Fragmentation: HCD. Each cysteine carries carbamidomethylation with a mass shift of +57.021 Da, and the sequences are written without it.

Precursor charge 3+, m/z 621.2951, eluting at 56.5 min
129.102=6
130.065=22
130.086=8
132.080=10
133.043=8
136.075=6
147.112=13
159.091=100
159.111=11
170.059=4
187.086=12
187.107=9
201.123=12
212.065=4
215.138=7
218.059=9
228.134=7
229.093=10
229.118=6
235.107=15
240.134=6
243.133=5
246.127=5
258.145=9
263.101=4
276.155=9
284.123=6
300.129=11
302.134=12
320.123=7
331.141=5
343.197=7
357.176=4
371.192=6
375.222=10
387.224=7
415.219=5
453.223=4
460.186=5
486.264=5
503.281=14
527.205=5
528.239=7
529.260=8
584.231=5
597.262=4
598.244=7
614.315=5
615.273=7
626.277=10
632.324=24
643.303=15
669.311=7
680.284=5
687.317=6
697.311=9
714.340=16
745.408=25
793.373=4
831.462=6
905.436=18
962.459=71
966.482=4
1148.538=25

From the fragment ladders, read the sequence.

A precursor at m/z 621.2951 with charge 3+ means a neutral mass of 1860.863 Da.

With water plus a proton (19.018) as the starting point, the y ladder from the C-terminus reads:
y1 147.112: +128.094 = K
y2 276.155: +129.043 = E
y3 375.222: +99.067 = V
y4 503.281: +128.059 = Q
y5 632.324: +129.043 = E
y6 745.408: +113.084 = L/I
y7 905.436: +160.028 = C(+57.02)
y8 962.459: +57.023 = G
y9 1148.538: +186.079 = W
Final y -> MH+: 713.33 = a gap, left open

b-ion series, N-terminus onward, starting at 1.007 (a proton):
b2 187.107: +186.100 = a mass that would fit S + V
b3 302.134: +115.027 = D
b4 415.219: +113.085 = L/I
b5 529.260: +114.041 = N
b6 643.303: +114.043 = N
b7 714.340: +71.037 = A

These singly charged ions give only part of the sequence: {186.100}DLNNAWGCLEQVEK. L = Leu or Ile.

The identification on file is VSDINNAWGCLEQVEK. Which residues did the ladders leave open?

The gap of 186.100 is VS, calculated 186.100.
Whole peptide: calculated 1860.868 Da, measured 1860.863.

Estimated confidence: 0.99
Assigned peaks: 147.112 y1, 276.155 y2, 375.222 y3, 503.281 y4, 632.324 y5, 745.408 y6, 905.436 y7, 453.223 y7^2+, 962.459 y8, 1148.538 y9, 187.107 b2, 302.134 b3, 415.219 b4, 529.260 b5, 643.303 b6, 714.340 b7, 129.102 y1-H2O, 130.086 y1-NH3, 258.145 y2-H2O, 614.315 y5-H2O, 284.123 b3-H2O, 626.277 b6-NH3, 697.311 b7-NH3, 159.111 a2, 387.224 a4, 201.123 int. DI-CO, 215.138 int. LE-CO, 218.059 int. GC, 228.134 int. IN, 229.093 int. NN, 229.118 int. DI, 243.133 int. LE, 300.129 int. NNA, 331.141 int. GCL, 357.176 int. EQV, 371.192 int. LEQ, 460.186 int. GCLE, 133.043 immonium C(cam), 159.091 immonium W